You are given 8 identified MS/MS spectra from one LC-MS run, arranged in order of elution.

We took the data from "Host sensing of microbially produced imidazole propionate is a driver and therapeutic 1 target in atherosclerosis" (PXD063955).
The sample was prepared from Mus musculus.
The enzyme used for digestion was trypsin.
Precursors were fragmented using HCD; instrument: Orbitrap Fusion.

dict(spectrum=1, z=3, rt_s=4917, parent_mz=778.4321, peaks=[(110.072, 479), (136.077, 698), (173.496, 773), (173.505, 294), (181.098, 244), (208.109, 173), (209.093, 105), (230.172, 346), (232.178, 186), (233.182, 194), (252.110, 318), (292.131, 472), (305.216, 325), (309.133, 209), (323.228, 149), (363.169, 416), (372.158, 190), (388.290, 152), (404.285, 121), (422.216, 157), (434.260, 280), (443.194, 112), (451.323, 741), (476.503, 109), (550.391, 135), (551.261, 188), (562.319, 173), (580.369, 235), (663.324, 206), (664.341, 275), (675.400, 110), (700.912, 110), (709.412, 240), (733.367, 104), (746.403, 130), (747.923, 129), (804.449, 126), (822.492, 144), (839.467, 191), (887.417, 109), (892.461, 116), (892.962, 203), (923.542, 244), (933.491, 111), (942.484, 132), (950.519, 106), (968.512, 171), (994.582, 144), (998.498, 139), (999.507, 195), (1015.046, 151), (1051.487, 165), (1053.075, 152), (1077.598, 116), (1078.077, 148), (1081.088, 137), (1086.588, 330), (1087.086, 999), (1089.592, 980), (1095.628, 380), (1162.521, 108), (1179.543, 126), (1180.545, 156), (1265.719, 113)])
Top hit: (+304.21)-EQLEEK(+304.21)EC(+57.02)EVK(+304.21)
Probability: 99%
Intensity explained: 20%; Measured neutral mass: 2332.274 Da
Assignments: 305.216 is intact tag, 434.260 is b1, 451.323 is y1, 550.391 is y2, 562.319 is b2, 675.400 is b3, 700.912 is y6++, 747.923 is b7++, 804.449 is b4, 839.467 is y4, 892.461 is b9++, 892.962 is b9++ isotope, 933.491 is b5, 950.519 is y10++, 968.512 is y5

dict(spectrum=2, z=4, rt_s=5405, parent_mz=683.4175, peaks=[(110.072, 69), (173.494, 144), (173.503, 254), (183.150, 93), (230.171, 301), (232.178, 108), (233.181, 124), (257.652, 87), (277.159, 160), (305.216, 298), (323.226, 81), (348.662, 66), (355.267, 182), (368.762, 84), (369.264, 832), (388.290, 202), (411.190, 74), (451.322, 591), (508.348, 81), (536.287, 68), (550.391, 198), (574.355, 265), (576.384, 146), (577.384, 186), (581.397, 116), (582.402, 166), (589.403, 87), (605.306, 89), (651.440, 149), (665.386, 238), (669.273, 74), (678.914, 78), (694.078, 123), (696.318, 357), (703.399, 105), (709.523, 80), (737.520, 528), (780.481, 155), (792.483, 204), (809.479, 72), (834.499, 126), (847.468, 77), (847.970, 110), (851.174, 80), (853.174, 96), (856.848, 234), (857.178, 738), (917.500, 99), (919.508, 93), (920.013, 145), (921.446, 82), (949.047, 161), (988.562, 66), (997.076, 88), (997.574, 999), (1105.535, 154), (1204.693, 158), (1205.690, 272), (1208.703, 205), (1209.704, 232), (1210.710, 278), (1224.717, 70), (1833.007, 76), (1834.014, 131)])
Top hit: (+304.21)-K(+304.21)PPTDEELK(+304.21)ETVK(+304.21)
Probability: 99%
Intensity explained: 43%; Measured neutral mass: 2729.641 Da
Assignments: 305.216 is intact tag, 369.264 is b1++, 411.190 is internal PPTD, 451.322 is y1, 550.391 is y2, 574.355 is b5++, 651.440 is y3, 665.386 is y12+++, 669.273 is internal PPTDEE, 678.914 is precursor-H2O++++, 694.078 is b10+++, 703.399 is b7++, 709.523 is a1, 737.520 is b1, 780.481 is y4, 792.483 is y8++, 949.047 is y11++, 988.562 is y12-H2O++, 997.574 is y12++

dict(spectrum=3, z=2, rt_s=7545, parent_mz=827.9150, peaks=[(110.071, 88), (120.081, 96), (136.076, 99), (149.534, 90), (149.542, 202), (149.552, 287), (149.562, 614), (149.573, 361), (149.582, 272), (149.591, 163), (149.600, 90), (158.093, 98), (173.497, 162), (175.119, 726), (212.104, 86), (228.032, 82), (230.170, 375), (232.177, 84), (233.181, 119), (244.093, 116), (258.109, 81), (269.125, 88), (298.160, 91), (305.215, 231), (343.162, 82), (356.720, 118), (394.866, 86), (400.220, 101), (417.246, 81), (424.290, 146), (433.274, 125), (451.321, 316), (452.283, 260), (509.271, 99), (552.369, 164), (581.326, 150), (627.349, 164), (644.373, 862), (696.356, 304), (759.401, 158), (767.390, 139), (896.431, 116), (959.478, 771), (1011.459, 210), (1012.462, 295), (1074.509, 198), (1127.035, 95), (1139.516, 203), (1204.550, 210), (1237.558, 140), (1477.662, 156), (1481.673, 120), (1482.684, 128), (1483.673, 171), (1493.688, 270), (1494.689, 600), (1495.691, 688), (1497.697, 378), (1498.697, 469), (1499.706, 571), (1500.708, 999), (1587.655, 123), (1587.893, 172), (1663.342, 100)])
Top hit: (+304.21)-FEDAEDQVLER
Probability: 99%
Intensity explained: 33%; Measured neutral mass: 1653.815 Da
Assignments: 120.081 is immonium F, 158.093 is y1-NH3, 175.119 is y1, 305.215 is intact tag, 343.162 is internal DQV, 400.220 is y3-NH3, 417.246 is y3, 424.290 is a1, 452.283 is b1, 581.326 is b2, 627.349 is y5-NH3, 644.373 is y5, 696.356 is b3, 759.401 is y6, 767.390 is b4, 896.431 is b5, 959.478 is y8, 1011.459 is b6, 1074.509 is y9, 1139.516 is b7

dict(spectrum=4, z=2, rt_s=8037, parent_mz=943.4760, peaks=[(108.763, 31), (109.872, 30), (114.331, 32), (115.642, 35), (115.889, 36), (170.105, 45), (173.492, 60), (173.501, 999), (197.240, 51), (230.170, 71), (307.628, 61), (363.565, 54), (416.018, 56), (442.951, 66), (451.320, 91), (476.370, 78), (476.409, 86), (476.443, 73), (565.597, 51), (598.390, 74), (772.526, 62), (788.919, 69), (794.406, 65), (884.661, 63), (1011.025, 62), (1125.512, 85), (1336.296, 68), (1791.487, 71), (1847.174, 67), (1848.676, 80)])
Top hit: (+304.21)-EC(+57.02)SLESDYFK(+304.21)
Probability: 90%
Intensity explained: 11%; Measured neutral mass: 1884.937 Da
Assignments: 451.320 is y1, 598.390 is y2, 794.406 is b4, 1125.512 is b7

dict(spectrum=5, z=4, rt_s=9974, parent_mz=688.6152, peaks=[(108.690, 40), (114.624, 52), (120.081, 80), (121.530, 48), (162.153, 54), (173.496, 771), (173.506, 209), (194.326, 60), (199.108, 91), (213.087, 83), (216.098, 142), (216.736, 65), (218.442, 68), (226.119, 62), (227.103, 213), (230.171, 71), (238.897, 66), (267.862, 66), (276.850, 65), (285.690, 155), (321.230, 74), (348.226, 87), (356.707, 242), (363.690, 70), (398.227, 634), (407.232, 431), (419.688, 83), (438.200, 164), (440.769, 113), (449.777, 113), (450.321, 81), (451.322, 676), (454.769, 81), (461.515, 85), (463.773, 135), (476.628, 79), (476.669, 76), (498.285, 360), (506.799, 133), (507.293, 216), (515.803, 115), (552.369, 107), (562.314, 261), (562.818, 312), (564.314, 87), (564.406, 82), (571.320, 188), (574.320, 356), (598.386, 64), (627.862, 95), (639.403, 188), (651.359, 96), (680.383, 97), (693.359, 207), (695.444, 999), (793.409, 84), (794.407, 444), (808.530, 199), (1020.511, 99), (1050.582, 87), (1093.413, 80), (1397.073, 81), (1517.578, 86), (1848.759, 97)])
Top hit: (+304.21)-MAGETPELTLEQPPQDASTK(+304.21)
Probability: 99%
Intensity explained: 24%; Measured neutral mass: 2750.432 Da
Assignments: 438.200 is internal PPQD, 451.322 is y1, 507.293 is b2, 552.369 is y2, 564.314 is b3, 574.320 is y8++, 639.403 is y3, 693.359 is b4, 794.407 is b5, 1020.511 is b7, 1050.582 is y7

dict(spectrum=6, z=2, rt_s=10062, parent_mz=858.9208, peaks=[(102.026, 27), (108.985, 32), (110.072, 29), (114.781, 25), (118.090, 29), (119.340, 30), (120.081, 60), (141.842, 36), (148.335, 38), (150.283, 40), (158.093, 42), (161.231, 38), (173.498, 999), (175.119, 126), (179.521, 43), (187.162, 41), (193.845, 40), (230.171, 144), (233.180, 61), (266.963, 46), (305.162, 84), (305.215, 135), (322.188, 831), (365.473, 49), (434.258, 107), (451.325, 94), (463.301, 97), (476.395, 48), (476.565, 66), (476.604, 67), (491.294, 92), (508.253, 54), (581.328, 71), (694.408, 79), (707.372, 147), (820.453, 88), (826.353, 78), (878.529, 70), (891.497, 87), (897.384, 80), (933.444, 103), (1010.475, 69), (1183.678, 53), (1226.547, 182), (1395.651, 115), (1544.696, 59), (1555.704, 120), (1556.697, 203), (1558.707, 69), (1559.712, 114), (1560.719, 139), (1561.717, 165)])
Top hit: (+304.21)-WSELAGC(+57.02)TADFR
Probability: 99%
Intensity explained: 41%; Measured neutral mass: 1715.827 Da
Assignments: 120.081 is immonium F, 158.093 is y1-NH3, 175.119 is y1, 305.162 is y2-NH3, 305.215 is intact tag, 322.188 is y2, 463.301 is a1, 491.294 is b1, 508.253 is y4, 707.372 is b3, 820.453 is b4, 826.353 is y7, 891.497 is b5, 897.384 is y8, 1010.475 is y9, 1226.547 is y11, 1395.651 is b10

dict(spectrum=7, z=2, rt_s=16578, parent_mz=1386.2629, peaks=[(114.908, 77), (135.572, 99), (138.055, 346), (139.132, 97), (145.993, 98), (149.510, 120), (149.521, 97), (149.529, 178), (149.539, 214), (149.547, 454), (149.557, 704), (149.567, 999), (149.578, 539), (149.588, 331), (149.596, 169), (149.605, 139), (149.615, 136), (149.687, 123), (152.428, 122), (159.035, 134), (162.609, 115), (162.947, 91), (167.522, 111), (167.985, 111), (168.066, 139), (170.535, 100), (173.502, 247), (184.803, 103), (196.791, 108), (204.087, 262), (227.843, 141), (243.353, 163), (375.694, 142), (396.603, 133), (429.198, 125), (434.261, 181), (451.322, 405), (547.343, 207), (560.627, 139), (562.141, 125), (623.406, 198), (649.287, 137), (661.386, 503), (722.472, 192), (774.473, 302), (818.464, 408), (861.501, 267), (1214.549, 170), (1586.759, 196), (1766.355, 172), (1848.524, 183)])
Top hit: (+304.21)-EINLSPDSSSVIVSGLM(+15.99)VATK(+304.21)
Probability: 90%
Intensity explained: 20%; Measured neutral mass: 2770.511 Da
Assignments: 434.261 is b1, 451.322 is y1, 547.343 is b2, 623.406 is y3, 661.386 is b3, 722.472 is y4, 774.473 is b4, 861.501 is b5

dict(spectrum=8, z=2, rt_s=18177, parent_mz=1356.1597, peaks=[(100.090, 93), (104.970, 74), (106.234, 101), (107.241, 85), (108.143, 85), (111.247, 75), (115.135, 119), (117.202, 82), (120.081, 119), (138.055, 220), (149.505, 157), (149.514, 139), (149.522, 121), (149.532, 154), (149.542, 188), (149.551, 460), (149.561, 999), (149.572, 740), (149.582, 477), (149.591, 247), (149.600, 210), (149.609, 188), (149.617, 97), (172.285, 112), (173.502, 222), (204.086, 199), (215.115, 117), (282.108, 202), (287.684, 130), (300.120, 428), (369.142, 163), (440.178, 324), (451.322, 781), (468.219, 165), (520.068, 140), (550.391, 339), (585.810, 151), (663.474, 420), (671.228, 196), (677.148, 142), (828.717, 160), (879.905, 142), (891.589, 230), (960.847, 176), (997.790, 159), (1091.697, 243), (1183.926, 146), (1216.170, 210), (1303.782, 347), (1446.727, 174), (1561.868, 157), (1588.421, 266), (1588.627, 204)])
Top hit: (+42.01)-MEPSDSASTAMEEPDSLEVLVK(+304.21)
Probability: 90%
Intensity explained: 26%; Measured neutral mass: 2710.305 Da
Assignments: 282.108 is internal PSD-H2O, 300.120 is internal PSD, 451.322 is y1, 550.391 is y2, 663.474 is y3, 891.589 is y5, 1091.697 is y7, 1303.782 is y9, 1561.868 is y11